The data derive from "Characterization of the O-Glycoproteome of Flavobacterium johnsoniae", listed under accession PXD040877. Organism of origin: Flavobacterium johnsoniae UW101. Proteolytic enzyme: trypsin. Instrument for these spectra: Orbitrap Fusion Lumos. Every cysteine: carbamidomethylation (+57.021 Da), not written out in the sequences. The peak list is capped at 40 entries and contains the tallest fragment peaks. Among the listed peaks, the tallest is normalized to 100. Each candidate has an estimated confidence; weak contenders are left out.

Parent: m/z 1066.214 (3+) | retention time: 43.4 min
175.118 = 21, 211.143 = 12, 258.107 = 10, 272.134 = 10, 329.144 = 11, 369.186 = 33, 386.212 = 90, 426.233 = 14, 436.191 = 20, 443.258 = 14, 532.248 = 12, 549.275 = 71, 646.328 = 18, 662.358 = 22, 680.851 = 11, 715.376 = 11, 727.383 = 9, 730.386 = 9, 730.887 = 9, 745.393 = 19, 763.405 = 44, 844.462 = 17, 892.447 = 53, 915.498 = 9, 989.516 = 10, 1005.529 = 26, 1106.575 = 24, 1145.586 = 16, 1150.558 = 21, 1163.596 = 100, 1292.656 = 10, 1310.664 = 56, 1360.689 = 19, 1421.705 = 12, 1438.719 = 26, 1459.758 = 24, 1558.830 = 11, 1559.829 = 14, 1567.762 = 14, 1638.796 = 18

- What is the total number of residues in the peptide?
  The peptide is 30 residues long.

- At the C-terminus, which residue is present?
  R, arginine.

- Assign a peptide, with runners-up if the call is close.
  {"VGSGGIMLPNHSPLVVAEQFGTLETLYPNR": "99%"}

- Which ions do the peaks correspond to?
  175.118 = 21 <y1>, 211.143 = 12 <internal LP>, 258.107 = 10 <internal EQ>, 272.134 = 10 <y2-17>, 329.144 = 11 <internal AEQ>, 369.186 = 33 <y3-17>, 386.212 = 90 <y3>, 426.233 = 14 <unassigned>, 436.191 = 20 <internal PNHS>, 443.258 = 14 <unassigned>, 532.248 = 12 <y4-17>, 549.275 = 71 <y4>, 646.328 = 18 <internal PNHSPL>, 662.358 = 22 <y5>, 680.851 = 11 <b14^2>, 715.376 = 11 <b8>, 727.383 = 9 <unassigned>, 730.386 = 9 <b15^2>, 730.887 = 9 <b15^2 iso1>, 745.393 = 19 <y6-18>, 763.405 = 44 <y6>, 844.462 = 17 <unassigned>, 892.447 = 53 <y7>, 915.498 = 9 <unassigned>, 989.516 = 10 <unassigned>, 1005.529 = 26 <y8>, 1106.575 = 24 <y9>, 1145.586 = 16 <y10-18>, 1150.558 = 21 <b12>, 1163.596 = 100 <y10>, 1292.656 = 10 <y11-18>, 1310.664 = 56 <y11>, 1360.689 = 19 <b14>, 1421.705 = 12 <y12-17>, 1438.719 = 26 <y12>, 1459.758 = 24 <b15>, 1558.830 = 11 <b16>, 1559.829 = 14 <b16 iso1>, 1567.762 = 14 <y13>, 1638.796 = 18 <y14>